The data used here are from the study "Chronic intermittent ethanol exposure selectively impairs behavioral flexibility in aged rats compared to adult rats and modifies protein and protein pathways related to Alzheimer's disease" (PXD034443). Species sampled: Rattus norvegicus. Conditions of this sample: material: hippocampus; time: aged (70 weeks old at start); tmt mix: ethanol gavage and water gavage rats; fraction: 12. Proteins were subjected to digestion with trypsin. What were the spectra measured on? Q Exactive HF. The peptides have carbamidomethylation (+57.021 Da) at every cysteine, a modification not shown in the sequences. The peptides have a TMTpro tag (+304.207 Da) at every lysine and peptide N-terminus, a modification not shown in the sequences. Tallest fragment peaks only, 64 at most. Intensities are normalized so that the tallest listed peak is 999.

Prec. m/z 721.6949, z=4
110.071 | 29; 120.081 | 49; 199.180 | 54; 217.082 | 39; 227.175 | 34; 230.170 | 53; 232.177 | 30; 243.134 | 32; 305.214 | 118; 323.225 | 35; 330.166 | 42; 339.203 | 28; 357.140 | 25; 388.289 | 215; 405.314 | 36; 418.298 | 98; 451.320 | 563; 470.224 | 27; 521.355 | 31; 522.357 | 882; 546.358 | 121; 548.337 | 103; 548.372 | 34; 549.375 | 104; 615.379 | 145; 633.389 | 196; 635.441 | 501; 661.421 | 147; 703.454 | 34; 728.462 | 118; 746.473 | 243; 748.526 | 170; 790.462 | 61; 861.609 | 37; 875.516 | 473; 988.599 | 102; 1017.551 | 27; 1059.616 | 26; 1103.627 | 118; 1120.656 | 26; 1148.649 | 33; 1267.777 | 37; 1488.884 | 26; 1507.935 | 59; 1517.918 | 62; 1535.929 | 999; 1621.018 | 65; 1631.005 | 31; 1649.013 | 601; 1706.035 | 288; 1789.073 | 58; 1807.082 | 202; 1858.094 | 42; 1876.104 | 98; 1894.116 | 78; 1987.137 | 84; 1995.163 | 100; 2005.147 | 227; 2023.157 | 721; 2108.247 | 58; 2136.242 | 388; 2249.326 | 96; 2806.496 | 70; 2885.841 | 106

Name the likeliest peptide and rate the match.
{"IQSLELDKLGTSELLLAK": 0.99}

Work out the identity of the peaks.
199.180 → LL-CO internal
217.082 → SE internal
227.175 → LL internal
243.134 → LE internal
305.214 → tag ion
330.166 → SLE internal
418.298 → b1
451.320 → y1
522.357 → y2
546.358 → b2
548.337 → DK internal
615.379 → b3-H2O
633.389 → b3
635.441 → y3
661.421 → LDK internal
728.462 → b4-H2O
746.473 → b4
748.526 → y4
790.462 → ELDK internal
861.609 → y5
875.516 → b5
988.599 → b6
1059.616 → b14-H2O^2
1103.627 → b7
1507.935 → a8
1517.918 → b8-H2O
1535.929 → b8
1621.018 → a9
1631.005 → b9-H2O
1649.013 → b9
1706.035 → b10
1789.073 → b11-H2O
1807.082 → b11
1876.104 → b12-H2O
1894.116 → b12
1995.163 → a13
2005.147 → b13-H2O
2023.157 → b13
2108.247 → a14
2136.242 → b14
2249.326 → b15